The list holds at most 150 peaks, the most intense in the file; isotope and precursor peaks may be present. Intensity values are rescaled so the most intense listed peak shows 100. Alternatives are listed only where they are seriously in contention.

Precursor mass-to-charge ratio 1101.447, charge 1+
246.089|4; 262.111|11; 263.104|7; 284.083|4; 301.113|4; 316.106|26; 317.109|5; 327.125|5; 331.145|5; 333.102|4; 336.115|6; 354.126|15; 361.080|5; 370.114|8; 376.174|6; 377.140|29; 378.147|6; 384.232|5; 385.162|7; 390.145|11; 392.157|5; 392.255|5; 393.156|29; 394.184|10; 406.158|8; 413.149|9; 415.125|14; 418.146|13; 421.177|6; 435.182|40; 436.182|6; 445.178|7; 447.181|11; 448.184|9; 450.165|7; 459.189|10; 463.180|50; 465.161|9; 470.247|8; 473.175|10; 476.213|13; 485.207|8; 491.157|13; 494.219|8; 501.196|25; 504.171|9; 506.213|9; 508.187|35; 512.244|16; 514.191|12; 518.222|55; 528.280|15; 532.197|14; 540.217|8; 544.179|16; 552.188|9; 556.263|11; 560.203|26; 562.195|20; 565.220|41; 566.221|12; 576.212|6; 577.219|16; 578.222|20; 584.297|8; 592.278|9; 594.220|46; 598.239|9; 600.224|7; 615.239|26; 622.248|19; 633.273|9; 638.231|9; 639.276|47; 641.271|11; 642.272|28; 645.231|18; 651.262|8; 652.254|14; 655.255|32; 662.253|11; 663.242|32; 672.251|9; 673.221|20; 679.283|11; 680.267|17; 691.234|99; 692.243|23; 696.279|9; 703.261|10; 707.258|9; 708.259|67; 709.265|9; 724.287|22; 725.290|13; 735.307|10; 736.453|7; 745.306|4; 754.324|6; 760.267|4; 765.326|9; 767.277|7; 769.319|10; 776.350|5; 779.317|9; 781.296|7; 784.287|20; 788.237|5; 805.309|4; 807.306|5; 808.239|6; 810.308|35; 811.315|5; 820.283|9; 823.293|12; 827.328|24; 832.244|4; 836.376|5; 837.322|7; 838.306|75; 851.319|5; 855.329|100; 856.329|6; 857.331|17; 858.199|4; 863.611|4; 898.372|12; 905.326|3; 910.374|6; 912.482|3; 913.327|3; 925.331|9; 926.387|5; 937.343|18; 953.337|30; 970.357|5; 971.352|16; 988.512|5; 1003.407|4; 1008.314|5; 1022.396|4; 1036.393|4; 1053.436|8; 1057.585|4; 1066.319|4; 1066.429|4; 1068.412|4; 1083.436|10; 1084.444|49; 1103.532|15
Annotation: y5 (639.276), b3 +GEE (316.106), b4 +F (463.180), b5 +M (594.220), b6 +N (708.259), b7 +F (855.329), b8 +D (970.357), y5-NH3 (622.248), y6-NH3 (769.319), y7-NH3 (898.372), b5-H2O (576.212), b6-NH3 (691.234), b7-H2O (837.322), b7-NH3 (838.306), b8-NH3 (953.337), a4 (435.182), a5 (566.221), a6 (680.267), a7 (827.328), precursor-H2O (1083.436), int(NFD) (377.140), int(FMN) (393.156), int(EEF) (406.158), int(MNFD) (508.187), int(FMNF) (540.217), b3 iso1 (317.109), int(NFD) iso1 (378.147), a4 iso1 (436.182), b6-NH3 iso1 (692.243), b6 iso1 (709.265), b7 iso1 (856.329)
Suggested sequence: GEEFMNFDL
Certainty: firm
Theoretical neutral mass: 1100.4485 Da
Backbone bonds with an ion: 6 of 8
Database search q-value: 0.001
Species: Homo sapiens
Precursor neutral mass: 1100.440 Da

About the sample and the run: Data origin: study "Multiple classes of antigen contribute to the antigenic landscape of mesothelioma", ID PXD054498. The sample was taken from Homo sapiens. Experimental condition: material: pleural effusion cells; clinical group: epithelioid malignant pleural mesothelioma; extract: HLA class I peptides (W6/32 immunoprecipitation). Protease digestion: not performed. MS/MS acquired on Bruker Daltonics timsTOF series.